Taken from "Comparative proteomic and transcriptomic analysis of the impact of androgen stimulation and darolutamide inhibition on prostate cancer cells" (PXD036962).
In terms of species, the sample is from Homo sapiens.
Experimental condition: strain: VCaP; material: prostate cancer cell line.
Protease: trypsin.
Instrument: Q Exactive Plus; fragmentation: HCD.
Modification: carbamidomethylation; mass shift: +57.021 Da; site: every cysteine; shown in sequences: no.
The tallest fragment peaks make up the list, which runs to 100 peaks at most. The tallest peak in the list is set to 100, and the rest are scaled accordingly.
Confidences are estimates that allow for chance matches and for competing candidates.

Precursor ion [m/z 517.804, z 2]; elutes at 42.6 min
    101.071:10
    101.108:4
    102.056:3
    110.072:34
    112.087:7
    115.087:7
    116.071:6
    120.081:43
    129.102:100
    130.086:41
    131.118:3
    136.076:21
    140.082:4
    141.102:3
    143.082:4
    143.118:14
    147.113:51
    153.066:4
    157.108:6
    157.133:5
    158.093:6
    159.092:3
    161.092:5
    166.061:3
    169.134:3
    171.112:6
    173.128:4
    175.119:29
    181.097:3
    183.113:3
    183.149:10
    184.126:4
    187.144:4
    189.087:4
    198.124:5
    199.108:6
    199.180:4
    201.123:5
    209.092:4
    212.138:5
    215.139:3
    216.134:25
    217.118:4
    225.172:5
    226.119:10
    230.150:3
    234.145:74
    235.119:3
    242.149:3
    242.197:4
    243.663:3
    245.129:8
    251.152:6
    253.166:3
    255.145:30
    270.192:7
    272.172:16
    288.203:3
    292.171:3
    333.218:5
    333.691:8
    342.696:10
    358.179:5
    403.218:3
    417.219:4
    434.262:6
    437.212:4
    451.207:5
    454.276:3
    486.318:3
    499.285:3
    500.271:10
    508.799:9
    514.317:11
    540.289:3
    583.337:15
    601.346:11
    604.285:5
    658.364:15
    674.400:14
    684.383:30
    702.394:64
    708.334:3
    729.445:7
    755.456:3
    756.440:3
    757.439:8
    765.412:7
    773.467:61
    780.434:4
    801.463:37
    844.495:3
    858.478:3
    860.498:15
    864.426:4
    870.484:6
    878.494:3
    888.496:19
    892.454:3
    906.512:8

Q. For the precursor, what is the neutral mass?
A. A neutral mass of 1033.593 Da follows from (m/z − 1.00728) × 2.

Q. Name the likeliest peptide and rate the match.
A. RLPFSTVSK (confident)

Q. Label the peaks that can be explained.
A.
147.11	y1
234.15	y2
434.26	y4
765.41	y7
878.49	y8
270.19	b2
514.32	b4
601.35	b5
702.39	b6
801.46	b7
888.50	b8
129.10	y1-H2O
130.09	y1-NH3
216.13	y2-H2O
217.12	y2-NH3
253.17	b2-NH3
583.34	b5-H2O
292.17	b5-H2O++
684.38	b6-H2O
342.70	b6-H2O++
870.48	b8-H2O
242.20	a2
486.32	a4
674.40	a6
773.47	a7
860.50	a8
508.80	precursor-H2O++
161.09	internal ST-CO
173.13	internal TV-CO
183.11	internal TV-H2O
189.09	internal ST
201.12	internal TV
245.13	internal PF
101.11	immonium K
112.09	immonium R-NH3
120.08	immonium F